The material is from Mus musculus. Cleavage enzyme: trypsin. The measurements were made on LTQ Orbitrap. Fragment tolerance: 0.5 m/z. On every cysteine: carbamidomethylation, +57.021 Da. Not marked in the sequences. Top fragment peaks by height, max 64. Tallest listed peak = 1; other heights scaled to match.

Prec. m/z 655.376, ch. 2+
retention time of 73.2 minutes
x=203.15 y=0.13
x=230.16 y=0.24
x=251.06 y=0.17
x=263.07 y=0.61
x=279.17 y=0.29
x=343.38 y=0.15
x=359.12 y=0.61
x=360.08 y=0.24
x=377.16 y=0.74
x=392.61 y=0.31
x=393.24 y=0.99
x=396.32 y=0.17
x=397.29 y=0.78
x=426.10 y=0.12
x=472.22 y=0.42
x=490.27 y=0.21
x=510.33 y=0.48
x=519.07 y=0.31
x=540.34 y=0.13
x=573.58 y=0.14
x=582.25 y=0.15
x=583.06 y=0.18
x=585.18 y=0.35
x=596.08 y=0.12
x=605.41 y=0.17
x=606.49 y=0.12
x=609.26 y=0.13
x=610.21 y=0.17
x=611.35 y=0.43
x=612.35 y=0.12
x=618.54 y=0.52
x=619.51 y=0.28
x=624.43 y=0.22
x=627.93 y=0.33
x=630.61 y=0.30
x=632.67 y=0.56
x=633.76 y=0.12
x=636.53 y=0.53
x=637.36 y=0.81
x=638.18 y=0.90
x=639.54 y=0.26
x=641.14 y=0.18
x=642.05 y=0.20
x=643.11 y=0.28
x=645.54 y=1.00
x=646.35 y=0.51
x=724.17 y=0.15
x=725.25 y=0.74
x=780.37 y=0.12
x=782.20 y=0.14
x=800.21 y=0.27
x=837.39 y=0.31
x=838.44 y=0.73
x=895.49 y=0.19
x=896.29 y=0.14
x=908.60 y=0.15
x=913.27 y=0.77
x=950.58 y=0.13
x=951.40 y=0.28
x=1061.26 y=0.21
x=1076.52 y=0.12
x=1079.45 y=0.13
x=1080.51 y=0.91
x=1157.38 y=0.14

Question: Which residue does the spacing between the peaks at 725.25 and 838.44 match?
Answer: The residue matching the gap of 113.19 is leucine or isoleucine (L/I), residue mass 113.08.

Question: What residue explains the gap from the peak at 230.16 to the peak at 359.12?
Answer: Delta = 128.96; match: glutamate (E) (residue mass 129.04).

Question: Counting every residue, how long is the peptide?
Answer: Number of residues: 11.

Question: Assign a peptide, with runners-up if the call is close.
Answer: {"TQEILSQLPFK(+6.02)": 0.99}

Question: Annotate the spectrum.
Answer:
mz,ion
230.16,b2
359.12,b3
397.29,y3
472.22,b4
510.33,y4
585.18,b5
638.18,y5
725.25,y6
782.20,b7-18
800.21,b7
838.44,y7
895.49,b8-18
896.29,b8-18 M+1
913.27,b8
951.40,y8
1080.51,y9
1157.38,b10